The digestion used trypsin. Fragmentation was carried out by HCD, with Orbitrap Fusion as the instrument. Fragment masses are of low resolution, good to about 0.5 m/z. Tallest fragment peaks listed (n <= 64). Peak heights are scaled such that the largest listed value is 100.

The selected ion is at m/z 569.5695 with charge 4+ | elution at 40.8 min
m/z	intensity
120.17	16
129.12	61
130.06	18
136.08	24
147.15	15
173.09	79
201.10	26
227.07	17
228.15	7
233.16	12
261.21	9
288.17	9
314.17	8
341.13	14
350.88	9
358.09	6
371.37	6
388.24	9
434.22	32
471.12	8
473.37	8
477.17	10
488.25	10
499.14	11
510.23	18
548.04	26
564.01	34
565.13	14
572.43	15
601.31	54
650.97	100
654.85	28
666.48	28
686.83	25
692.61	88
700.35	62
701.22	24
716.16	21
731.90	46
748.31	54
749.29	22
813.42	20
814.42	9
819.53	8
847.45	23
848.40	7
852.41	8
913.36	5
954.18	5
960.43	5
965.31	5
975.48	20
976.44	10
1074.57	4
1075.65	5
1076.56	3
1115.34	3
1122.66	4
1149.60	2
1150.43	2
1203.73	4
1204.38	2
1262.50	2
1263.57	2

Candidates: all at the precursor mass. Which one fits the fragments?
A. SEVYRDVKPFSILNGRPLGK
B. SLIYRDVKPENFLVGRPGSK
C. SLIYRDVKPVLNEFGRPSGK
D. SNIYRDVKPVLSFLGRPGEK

SLIYRDVKPENFLVGRPGSK, labeled B. Tally of matched b and y ions: 8 for A, 24 for B, 19 for C and 10 for D.

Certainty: 99%
Fragment assignments: 147.15 is y1, 388.24 is y4, 601.31 is y6, 700.35 is y7, 350.88 is y7^2, 813.42 is y8, 960.43 is y9, 1074.57 is y10, 1203.73 is y11, 650.97 is y12^2, 434.22 is y12^3, 510.23 is y14^3, 654.85 is y17^3, 692.61 is y18^3, 201.10 is b2, 314.17 is b3, 477.17 is b4, 748.31 is b6, 847.45 is b7, 975.48 is b8, 731.90 is b12^2, 129.12 is y1-H2O, 173.09 is a2, 488.25 is b8^2 or b12^3, 120.17 is imm F, 136.08 is imm Y, 701.22 is y7 M+1, 749.29 is b6 M+1, 814.42 is y8 M+1, 848.40 is b7 M+1, 976.44 is b8 M+1